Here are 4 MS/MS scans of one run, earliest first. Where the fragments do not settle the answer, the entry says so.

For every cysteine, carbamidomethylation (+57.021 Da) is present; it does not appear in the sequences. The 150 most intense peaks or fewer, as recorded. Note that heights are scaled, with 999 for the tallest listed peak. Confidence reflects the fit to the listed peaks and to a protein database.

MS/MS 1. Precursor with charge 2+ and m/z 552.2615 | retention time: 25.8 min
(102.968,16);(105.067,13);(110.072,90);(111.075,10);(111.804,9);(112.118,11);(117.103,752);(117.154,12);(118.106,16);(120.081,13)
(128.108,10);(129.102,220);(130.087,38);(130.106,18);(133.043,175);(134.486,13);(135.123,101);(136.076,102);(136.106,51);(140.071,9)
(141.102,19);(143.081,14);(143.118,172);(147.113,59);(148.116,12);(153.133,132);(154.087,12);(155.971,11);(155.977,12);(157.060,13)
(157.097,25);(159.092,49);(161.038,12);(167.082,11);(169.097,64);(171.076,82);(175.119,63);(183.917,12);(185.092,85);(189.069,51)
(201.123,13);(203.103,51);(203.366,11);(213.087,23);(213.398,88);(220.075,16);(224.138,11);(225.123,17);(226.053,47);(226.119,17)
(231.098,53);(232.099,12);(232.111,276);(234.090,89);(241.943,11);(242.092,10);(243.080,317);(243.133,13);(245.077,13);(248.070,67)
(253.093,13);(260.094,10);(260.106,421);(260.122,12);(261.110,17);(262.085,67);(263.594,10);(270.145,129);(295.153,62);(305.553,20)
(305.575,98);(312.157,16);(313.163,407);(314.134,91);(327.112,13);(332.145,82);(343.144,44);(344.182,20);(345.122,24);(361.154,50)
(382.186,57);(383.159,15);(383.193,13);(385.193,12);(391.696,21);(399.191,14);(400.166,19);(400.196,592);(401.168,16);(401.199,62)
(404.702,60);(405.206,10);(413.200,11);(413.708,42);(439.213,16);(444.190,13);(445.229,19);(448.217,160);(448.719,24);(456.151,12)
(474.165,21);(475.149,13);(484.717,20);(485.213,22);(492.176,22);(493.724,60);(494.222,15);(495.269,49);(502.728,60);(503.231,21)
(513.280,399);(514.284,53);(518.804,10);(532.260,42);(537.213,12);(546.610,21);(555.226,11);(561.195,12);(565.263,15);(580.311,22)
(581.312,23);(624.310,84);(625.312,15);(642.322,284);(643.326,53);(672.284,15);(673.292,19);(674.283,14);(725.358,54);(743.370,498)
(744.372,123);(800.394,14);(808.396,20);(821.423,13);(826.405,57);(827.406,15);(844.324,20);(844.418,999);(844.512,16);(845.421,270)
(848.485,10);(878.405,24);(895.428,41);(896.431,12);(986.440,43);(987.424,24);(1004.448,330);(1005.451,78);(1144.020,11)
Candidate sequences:
1. VCTTELSCK[Label:13C(6)] (almost certain)
Elemental formula: C37[13C]6H76N12O17S2 | Precursor error: -0.9 ppm | Matched intensity: 64% | Backbone bonds with an ion: 8 of 8 | Source protein: Proteoglycan 4 (megakaryocyte stimulating factor, articular superficial zone protein) (Prg4, E0CZ58) | Protein's organism: Mus musculus | Order not shown by the fragments: none
Ion assignments: 133.043: imm(C(cam)), 135.123: y(1)-H2O, 136.106: y(1)-NH3, 153.133: y(1), 185.092: internal TT-H2O, 201.123: internal LS, 203.103: internal TT, 213.087: internal TE-H2O, 220.075: internal SC-CO, 225.123: internal EL-H2O, 231.098: internal TE, 232.099: internal TE+i, 232.111: a(2), 234.090: internal CT-CO, 243.133: internal EL, 248.070: internal SC, 260.106: b(2), 261.110: b(2)+i, 262.085: internal CT, 295.153: y(2)-H2O, 313.163: y(2), 314.134: internal TTE-H2O, 332.145: internal TTE, 343.144: b(3)-H2O, 344.182: internal TEL, 361.154: b(3), 382.186: y(3)-H2O, 383.193: y(3)-H2O+i, 400.196: y(3), 401.199: y(3)+i, 413.708: y(7)-H2O²⁺, 444.190: b(4)-H2O, 445.229: internal TTEL, 492.176: internal CTTE, 493.724: y(8)-H2O²⁺, 494.222: y(8)-H2O²⁺+i, 495.269: y(4)-H2O, 502.728: y(8)²⁺, 503.231: y(8)²⁺+i, 513.280: y(4), 514.284: y(4)+i, 624.310: y(5)-H2O, 625.312: y(5)-H2O+i, 642.322: y(5), 643.326: y(5)+i, 725.358: y(6)-H2O, 743.370: y(6), 744.372: y(6)+i, 826.405: y(7)-H2O, 827.406: y(7)-H2O+i, 844.418: y(7), 845.421: y(7)+i, 986.440: y(8)-H2O, 987.424: y(8)-NH3, 1004.448: y(8), 1005.451: y(8)+i

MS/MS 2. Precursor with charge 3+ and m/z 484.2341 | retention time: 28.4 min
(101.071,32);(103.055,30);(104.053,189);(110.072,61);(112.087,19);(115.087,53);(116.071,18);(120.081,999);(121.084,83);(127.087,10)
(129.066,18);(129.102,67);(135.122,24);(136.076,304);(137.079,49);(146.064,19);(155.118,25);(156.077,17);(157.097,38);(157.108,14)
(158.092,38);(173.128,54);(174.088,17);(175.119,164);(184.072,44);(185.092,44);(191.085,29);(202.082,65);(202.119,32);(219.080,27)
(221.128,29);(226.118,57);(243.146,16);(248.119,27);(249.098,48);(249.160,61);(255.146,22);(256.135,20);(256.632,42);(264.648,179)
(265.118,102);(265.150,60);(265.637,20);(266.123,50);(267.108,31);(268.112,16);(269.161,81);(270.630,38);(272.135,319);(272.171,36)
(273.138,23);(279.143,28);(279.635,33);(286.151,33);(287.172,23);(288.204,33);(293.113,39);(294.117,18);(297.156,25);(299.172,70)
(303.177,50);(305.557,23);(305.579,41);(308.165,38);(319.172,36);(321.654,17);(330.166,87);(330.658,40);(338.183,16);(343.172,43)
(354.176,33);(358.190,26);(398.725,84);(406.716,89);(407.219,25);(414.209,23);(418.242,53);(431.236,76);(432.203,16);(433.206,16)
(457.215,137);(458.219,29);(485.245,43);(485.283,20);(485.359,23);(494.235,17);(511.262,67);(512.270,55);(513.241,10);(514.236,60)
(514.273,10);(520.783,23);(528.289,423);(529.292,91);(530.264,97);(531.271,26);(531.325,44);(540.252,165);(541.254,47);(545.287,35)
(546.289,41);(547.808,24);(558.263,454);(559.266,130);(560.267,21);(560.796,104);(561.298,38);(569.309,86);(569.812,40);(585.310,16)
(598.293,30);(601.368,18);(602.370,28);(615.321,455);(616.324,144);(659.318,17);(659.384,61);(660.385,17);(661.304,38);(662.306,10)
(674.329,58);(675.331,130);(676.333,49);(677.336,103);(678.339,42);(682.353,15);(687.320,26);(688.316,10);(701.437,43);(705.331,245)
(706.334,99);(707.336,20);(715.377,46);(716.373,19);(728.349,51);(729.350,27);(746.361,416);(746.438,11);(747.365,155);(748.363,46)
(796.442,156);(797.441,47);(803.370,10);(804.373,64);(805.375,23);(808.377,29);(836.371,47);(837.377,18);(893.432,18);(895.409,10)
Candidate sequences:
1. RN[Deamidated]ANTFMSPQQR (almost certain)
Elemental formula: C59H95N21O20S | Precursor error: +1.5 ppm | Matched intensity: 63% | Backbone bonds with an ion: 11 of 11 | Source protein: Matrix Gla protein (Mgp, P19788) | Protein's organism: Mus musculus | Order not shown by the fragments: none
Ion assignments: 101.071: imm(Q), 104.053: imm(M), 112.087: imm(R-NH3), 120.081: imm(F), 121.084: imm(F)+i, 157.097: internal SP-CO, 157.108: y(1)-H2O, 158.092: y(1)-NH3, 175.119: y(1), 185.092: internal SP, 191.085: internal MS-CO, 219.080: internal MS, 226.118: internal PQ, 256.135: y(4)-NH3²⁺, 264.648: y(4)²⁺, 265.150: y(4)²⁺+i, 270.630: b(5)-H2O²⁺, 272.135: b(2), 273.138: b(2)+i, 279.635: b(5)²⁺, 286.151: y(2)-NH3, 303.177: y(2), 308.165: y(5)²⁺, 343.172: b(3), 354.176: internal PQQ, 414.209: y(3)-NH3, 431.236: y(3), 432.203: y(11)³⁺, 457.215: b(4), 458.219: b(4)+i, 511.262: y(4)-NH3, 528.289: y(4), 529.292: y(4)+i, 530.264: a(5), 531.271: a(5)+i, 540.252: b(5)-H2O, 541.254: b(5)-H2O+i, 558.263: b(5), 559.266: b(5)+i, 560.267: b(5)+2i, 598.293: y(5)-NH3, 615.321: y(5), 616.324: y(5)+i, 677.336: a(6), 678.339: a(6)+i, 687.320: b(6)-H2O, 688.316: b(6)-H2O+i, 705.331: b(6), 706.334: b(6)+i, 707.336: b(6)+2i, 728.349: y(6)-H2O, 729.350: y(6)-H2O+i, 746.361: y(6), 747.365: y(6)+i, 748.363: y(6)+2i, 808.377: a(7), 836.371: b(7), 837.377: b(7)+i, 893.432: y(7)

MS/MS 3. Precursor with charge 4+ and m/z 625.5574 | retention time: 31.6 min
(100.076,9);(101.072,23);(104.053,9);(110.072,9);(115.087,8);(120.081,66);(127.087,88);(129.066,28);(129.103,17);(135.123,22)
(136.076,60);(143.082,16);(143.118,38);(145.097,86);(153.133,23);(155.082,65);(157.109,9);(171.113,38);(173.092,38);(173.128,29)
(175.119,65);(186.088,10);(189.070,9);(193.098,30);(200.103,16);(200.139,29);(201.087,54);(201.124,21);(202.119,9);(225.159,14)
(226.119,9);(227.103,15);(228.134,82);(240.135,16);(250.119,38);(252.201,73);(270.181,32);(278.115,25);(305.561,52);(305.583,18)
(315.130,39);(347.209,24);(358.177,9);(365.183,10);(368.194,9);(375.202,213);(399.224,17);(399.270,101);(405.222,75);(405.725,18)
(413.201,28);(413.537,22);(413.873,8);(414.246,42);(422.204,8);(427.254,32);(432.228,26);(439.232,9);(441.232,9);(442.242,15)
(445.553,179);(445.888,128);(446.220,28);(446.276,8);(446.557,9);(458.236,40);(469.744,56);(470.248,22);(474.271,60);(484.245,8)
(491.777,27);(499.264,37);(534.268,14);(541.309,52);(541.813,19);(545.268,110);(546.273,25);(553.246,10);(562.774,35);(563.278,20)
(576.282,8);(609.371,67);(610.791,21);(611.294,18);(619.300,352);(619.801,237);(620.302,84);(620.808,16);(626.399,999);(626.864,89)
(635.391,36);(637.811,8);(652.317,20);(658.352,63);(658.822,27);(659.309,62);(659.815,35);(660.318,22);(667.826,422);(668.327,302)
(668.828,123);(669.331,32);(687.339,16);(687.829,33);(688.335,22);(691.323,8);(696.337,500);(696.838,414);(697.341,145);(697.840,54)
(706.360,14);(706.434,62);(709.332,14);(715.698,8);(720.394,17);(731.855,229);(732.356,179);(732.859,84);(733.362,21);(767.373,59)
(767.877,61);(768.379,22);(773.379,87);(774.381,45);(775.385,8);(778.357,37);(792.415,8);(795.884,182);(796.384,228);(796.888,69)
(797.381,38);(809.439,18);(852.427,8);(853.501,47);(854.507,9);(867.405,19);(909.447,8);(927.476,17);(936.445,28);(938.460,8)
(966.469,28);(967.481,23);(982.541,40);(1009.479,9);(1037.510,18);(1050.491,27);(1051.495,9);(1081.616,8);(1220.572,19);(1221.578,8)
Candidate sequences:
1. GYKGM[Oxidation]VGSIGAAGPP[Oxidation]GEEGPRGPP[Oxidation]GR (more likely than not)
Ion assignments: 101.072: internal GA-CO, 104.053: imm(M), 115.087: internal AA-CO, 127.087: internal GP-CO, 129.066: internal GA, 136.076: imm(Y), 143.082: internal AA, 143.118: internal IG-CO, 155.082: internal GP, 157.109: y(1)-H2O, 171.113: internal IG, 173.128: internal SI-CO, 175.119: y(1), 193.098: a(2), 200.103: internal GAA, 201.124: internal SI, 226.119: internal AGP, 368.194: y(7)-NH3²⁺, 405.222: y(8)²⁺, 405.725: y(8)²⁺+i, 413.201: y(12)³⁺, 413.537: y(12)³⁺+i, 413.873: y(12)³⁺+2i, 432.228: internal KGM[Oxidation]V, 442.242: y(4), 445.553: y(13)³⁺, 445.888: y(13)³⁺+i, 446.220: y(13)³⁺+2i, 446.557: y(13)³⁺+3i, 469.744: y(9)²⁺, 470.248: y(9)²⁺+i, 499.264: y(5), 534.268: y(10)²⁺, 553.246: b(5), 562.774: y(11)²⁺, 563.278: y(11)²⁺+i, 610.791: y(12)-NH3²⁺, 611.294: y(25)⁴⁺, 619.300: y(12)²⁺, 619.801: y(12)²⁺+i, 620.302: y(12)²⁺+2i, 620.808: y(12)²⁺+3i, 652.317: b(6), 658.822: y(13)-H2O²⁺, 659.309: y(13)-NH3²⁺, 659.815: y(13)-NH3²⁺+i, 660.318: y(13)-NH3²⁺+2i, 667.826: y(13)²⁺, 668.327: y(13)²⁺+i, 668.828: y(13)²⁺+2i, 669.331: y(13)²⁺+3i, 687.339: y(14)-H2O²⁺, 687.829: y(14)-NH3²⁺, 688.335: y(14)-NH3²⁺+i, 691.323: b(7)-H2O, 696.337: y(14)²⁺, 696.838: y(14)²⁺+i, 697.341: y(14)²⁺+2i, 697.840: y(14)²⁺+3i, 709.332: b(7), 731.855: y(15)²⁺, 732.356: y(15)²⁺+i, 732.859: y(15)²⁺+2i, 733.362: y(15)²⁺+3i, 767.373: y(16)²⁺, 767.877: y(16)²⁺+i, 768.379: y(16)²⁺+2i, 778.357: b(8)-H2O, 792.415: y(8)-NH3, 795.884: y(17)²⁺, 796.384: y(17)²⁺+i, 796.888: y(17)²⁺+2i, 797.381: y(17)²⁺+3i, 809.439: y(8), 852.427: y(18)²⁺, 909.447: b(9), 966.469: b(10), 967.481: b(10)+i, 1037.510: b(11), 1050.491: y(10)-NH3, 1051.495: y(10)-NH3+i, 1220.572: y(12)-NH3, 1221.578: y(12)-NH3+i

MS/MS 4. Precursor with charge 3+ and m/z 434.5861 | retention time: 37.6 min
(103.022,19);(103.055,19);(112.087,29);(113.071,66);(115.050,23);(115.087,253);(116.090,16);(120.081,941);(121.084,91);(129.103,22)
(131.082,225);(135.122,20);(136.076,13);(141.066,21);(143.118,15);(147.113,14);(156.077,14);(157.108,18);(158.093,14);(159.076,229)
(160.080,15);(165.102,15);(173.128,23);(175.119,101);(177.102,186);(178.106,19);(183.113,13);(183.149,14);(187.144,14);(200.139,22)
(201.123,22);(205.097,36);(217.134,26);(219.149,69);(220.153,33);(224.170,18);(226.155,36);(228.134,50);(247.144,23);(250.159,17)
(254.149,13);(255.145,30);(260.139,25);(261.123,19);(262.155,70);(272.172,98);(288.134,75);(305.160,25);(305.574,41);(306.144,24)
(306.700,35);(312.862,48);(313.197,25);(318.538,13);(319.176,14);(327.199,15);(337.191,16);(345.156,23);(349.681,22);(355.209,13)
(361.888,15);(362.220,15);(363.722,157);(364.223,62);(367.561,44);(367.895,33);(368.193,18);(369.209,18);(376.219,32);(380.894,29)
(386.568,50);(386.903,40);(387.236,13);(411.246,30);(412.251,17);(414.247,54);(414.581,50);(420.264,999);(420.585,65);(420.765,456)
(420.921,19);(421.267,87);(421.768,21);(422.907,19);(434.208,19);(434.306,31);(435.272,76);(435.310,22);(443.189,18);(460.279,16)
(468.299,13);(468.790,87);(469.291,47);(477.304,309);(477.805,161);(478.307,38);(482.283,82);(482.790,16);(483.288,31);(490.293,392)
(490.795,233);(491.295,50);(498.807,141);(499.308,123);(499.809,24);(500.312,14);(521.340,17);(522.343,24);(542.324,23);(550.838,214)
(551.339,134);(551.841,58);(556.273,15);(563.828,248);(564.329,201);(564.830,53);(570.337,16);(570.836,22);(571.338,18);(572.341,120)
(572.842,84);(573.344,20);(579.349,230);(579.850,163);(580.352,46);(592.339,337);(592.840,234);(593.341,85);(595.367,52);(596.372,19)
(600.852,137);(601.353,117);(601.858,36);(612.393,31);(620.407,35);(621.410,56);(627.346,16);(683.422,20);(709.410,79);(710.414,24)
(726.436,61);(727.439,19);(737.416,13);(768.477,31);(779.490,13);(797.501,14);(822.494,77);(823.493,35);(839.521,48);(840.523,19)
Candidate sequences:
1. TGFR[Deamidated]LNLARPR (almost certain)
Elemental formula: C57H96N20O15 | Precursor error: +0.1 ppm | Matched intensity: 67% | Backbone bonds with an ion: 9 of 10 | Source protein: Cartilage intermediate layer protein 2 (Cilp2, D3Z7H8) | Protein's organism: Mus musculus | Order not shown by the fragments: A8-R9
Ion assignments: 112.087: imm(R-NH3), 120.081: imm(F), 121.084: imm(F)+i, 131.082: a(2), 141.066: b(2)-H2O, 157.108: y(1)-H2O, 158.093: y(1)-NH3, 159.076: b(2), 160.080: b(2)+i, 175.119: y(1), 177.102: internal GF-CO, 178.106: internal GF-CO+i, 200.139: internal LN-CO, 205.097: internal GF, 228.134: internal LN, 250.159: y(4)²⁺, 255.145: y(2)-NH3, 272.172: y(2), 288.134: b(3)-H2O, 305.160: internal FR[Deamidated], 306.144: b(3), 306.700: y(5)²⁺, 355.209: y(6)-NH3²⁺, 363.722: y(6)²⁺, 364.223: y(6)²⁺+i, 411.246: y(3)-NH3, 412.251: internal LNLA, 420.264: y(7)²⁺, 420.765: y(7)²⁺+i, 421.267: y(7)²⁺+2i, 421.768: y(7)²⁺+3i, 482.283: y(4)-NH3, 483.288: y(4)-NH3+i, 490.293: y(8)-NH3²⁺, 490.795: y(8)-NH3²⁺+i, 491.295: y(8)-NH3²⁺+2i, 498.807: y(8)²⁺, 499.308: y(8)²⁺+i, 499.809: y(8)²⁺+2i, 500.312: y(8)²⁺+3i, 563.828: y(9)-NH3²⁺, 564.329: y(9)-NH3²⁺+i, 564.830: y(9)-NH3²⁺+2i, 572.341: y(9)²⁺, 572.842: y(9)²⁺+i, 573.344: y(9)²⁺+2i, 592.339: y(10)-NH3²⁺, 592.840: y(10)-NH3²⁺+i, 593.341: y(10)-NH3²⁺+2i, 595.367: y(5)-NH3, 596.372: y(5)-NH3+i, 600.852: y(10)²⁺, 601.353: y(10)²⁺+i, 601.858: y(10)²⁺+2i, 612.393: y(5), 709.410: y(6)-NH3, 710.414: y(6)-NH3+i, 726.436: y(6), 727.439: y(6)+i, 822.494: y(7)-NH3, 823.493: y(7)-NH3+i, 839.521: y(7), 840.523: y(7)+i

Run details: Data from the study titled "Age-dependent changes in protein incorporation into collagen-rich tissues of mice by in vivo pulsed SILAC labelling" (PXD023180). The sample material stems from Mus musculus. Male mice were fed a heavy-lysine SILAC diet for 3-week pulses at different ages (weaning to 7 weeks, with or without a 3-week light chase; 12–15 weeks; 42–45 weeks). The study measured new protein incorporation into cartilage, bone, skin and plasma to follow proteome turnover during skeletal growth and ageing. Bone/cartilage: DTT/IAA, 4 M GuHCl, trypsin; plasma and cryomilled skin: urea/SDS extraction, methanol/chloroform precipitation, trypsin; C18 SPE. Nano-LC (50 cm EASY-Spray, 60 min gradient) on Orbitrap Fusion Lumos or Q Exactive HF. The proteins underwent trypsin digestion. The fragmentation method was HCD.